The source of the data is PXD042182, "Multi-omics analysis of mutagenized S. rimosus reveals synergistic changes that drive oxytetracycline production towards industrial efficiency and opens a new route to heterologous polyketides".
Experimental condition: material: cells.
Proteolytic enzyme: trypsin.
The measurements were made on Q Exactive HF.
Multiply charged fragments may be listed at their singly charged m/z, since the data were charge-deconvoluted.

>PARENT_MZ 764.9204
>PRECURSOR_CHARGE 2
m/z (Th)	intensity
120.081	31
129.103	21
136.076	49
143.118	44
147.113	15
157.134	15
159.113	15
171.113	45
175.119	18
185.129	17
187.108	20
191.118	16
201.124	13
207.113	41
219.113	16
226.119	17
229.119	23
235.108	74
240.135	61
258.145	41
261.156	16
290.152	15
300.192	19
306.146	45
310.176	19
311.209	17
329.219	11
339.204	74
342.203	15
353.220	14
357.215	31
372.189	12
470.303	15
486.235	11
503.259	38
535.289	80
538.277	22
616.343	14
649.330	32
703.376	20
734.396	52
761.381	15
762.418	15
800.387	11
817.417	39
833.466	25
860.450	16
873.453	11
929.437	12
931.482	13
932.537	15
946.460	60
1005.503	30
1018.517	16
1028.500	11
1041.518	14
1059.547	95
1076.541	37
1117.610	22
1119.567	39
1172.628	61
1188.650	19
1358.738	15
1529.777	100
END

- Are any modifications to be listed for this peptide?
  None.

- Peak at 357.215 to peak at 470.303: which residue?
  It works out to 113.088, which fits leucine or isoleucine (L/I) (residue mass 113.084).

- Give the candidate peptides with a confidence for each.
  AVSVIIENSLNQNK 99%

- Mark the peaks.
  129.103 [y1-H2O], 143.118 [a2], 147.113 [y1], 159.113 [int VS-CO], 171.113 [b2], 187.108 [int VS], 201.124 [int SL], 240.135 [b3-H2O], 258.145 [b3], 261.156 [y2], 300.192 [int SVI], 329.219 [a4], 339.204 [b4-H2O], 357.215 [b4], 372.189 [y3-NH3], 470.303 [b5], 486.235 [y4-NH3], 503.259 [y4], 616.343 [y5], 703.376 [y6], 800.387 [y7-NH3], 817.417 [y7], 929.437 [y8-NH3], 946.460 [y8], 1059.547 [y9], 1172.628 [y10], 1358.738 [y12]

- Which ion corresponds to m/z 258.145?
  m/z 258.145, ion b3, the first 3 residues (AVS), charge 1+.

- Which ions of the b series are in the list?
  b2, b3, b4 and b5.

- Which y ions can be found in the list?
  y1, y2, y4, y5, y6, y7, y8, y9, y10 and y12.